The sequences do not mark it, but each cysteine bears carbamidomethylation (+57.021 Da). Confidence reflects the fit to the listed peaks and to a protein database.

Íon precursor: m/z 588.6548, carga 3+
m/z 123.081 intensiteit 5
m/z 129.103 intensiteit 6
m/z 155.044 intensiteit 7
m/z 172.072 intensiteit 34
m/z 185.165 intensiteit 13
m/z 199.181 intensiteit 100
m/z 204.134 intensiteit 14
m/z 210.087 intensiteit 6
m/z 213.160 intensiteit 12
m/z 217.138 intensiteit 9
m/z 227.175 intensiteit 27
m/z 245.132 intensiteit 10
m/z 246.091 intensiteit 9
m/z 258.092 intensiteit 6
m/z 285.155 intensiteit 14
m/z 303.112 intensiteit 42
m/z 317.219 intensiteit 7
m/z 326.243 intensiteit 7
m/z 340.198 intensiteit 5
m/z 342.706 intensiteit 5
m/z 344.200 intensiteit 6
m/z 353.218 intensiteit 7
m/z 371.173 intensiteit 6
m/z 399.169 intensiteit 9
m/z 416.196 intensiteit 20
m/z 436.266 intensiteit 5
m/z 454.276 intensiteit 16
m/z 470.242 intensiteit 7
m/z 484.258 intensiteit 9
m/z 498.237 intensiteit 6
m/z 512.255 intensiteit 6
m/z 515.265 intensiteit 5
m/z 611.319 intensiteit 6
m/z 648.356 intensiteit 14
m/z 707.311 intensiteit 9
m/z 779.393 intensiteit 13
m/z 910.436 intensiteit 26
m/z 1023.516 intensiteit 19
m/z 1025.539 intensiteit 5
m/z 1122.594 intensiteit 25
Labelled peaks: a(2) (199.181); GNM internal (303.112); GN internal (172.072); b(2) (227.175); y(8) (910.436); y(10) (1122.594); LGNM internal (416.196); y(9) (1023.516); y(4) (454.276); y(6) (648.356); LGN internal (285.155); y(2) (204.134); y(7) (779.393); IV-CO internal (185.165); IV internal (213.160); MI internal (245.132); MI-CO internal (217.138); NM internal (246.091); IVI internal (326.243); y(3) (317.219); y(1)-H2O (129.103); MIV internal (344.200); y(9) 2+ (512.255); y(4)-H2O (436.266)
Sequence: LLGNMIVIMMGHHLGK (99%)
Chemical formula: C78H134N22O18S3
Bond coverage: 9 of 15
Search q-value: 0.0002
Precursor neutral mass: 1762.943 Da

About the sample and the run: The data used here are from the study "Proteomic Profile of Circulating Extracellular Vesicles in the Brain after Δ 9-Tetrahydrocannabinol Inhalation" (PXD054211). The sample comes from Rattus norvegicus. The study asks whether inhaled delta-9-tetrahydrocannabinol (THC) changes the protein cargo of extracellular vesicles circulating in rat cerebrospinal fluid. Male and female rats received acute (single 1 h session) or chronic (14 days) aerosolized THC or vehicle; CSF from 3 rats of the same sex and treatment was pooled per sample and EVs were analysed by label-free proteomics. Sample details: strain: Wistar; material: cerebrospinal fluid extracellular vesicles; extract: size-exclusion EV isolation, RIPA lysis, tryptic digest. The proteins had been digested by trypsin. The instrument used was Q Exactive HF-X.